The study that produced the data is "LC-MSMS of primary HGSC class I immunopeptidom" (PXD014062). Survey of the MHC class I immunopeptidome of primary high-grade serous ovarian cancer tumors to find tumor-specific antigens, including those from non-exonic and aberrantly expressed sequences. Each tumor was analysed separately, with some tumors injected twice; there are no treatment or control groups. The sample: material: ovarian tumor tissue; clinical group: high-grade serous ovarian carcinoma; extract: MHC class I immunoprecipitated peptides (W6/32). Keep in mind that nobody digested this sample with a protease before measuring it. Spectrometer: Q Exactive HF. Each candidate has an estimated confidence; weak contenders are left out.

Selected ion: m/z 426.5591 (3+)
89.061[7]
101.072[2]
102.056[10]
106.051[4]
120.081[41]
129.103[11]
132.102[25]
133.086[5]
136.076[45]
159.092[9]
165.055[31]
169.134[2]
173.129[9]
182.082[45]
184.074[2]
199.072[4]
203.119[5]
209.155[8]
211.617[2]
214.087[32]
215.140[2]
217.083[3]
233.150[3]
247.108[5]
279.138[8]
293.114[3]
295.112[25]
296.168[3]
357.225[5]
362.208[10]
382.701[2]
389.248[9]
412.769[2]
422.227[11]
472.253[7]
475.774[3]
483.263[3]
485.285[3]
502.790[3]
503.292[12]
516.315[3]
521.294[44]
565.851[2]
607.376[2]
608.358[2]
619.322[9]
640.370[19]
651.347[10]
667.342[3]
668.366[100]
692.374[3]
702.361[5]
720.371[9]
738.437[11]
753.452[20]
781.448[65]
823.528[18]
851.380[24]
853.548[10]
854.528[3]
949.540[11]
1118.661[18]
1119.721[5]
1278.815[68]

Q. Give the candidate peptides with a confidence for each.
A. RQHVFLVSEY (prob. 99%)

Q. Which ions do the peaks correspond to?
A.
y_1 182.08
b_3 422.23
b_3^2 211.62
b_4 521.29
b_5 668.37
b_6 781.45
y_2-H2O 293.11
b_8-H2O 949.54
a_5 640.37
a_6 753.45
int. SE-H2O 199.07
int. SE 217.08
Imm-Q 101.07
Imm-E 102.06
Imm-F 120.08
Imm-Y 136.08

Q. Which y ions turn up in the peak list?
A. y1.

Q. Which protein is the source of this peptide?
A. Ribonuclease H2 subunit B (RNASEH2B, Q5TBB1), residues 14 to 23.